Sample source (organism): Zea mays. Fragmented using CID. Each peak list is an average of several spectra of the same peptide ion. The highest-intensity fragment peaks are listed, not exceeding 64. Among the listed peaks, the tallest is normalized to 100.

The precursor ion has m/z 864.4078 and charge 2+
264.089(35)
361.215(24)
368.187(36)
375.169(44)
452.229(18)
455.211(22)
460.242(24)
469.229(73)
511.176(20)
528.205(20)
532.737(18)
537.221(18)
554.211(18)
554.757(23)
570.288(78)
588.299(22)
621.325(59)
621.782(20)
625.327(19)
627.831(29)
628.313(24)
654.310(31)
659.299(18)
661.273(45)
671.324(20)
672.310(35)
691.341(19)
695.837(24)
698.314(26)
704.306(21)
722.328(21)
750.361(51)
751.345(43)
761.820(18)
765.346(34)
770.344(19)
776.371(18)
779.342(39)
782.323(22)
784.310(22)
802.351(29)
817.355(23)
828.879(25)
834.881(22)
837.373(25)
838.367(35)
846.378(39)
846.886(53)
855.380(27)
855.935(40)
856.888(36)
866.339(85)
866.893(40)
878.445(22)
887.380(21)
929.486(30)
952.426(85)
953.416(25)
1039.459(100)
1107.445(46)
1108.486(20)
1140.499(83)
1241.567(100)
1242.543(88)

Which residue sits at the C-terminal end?
The residue is arginine (R).

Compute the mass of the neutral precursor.
M = (m/z − 1.00728) × 2 = 1726.801 Da.

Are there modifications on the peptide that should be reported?
No.

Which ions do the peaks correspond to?
y3	361.22
b4-H2O	368.19
b5-H2O	469.23
b6-H2O	570.29
b6	588.30
y5	621.33
b7-H2O	671.32
b7-NH3	672.31
y13 2+	722.33
y6	750.36
y14-H2O 2+	770.34
b8	776.37
y14 2+	779.34
y15 2+	828.88
precursor-H2O 2+	855.38
y8	952.43
y8 13C	953.42
y9	1039.46
b11	1107.45
y10	1140.50
y11	1241.57

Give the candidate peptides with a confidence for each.
AVNTTTTSDSEPYSVR (prob. 99%)

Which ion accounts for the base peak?
At m/z 1039.459: y9, corresponding to the last 9 residues (SDSEPYSVR), charge 1+.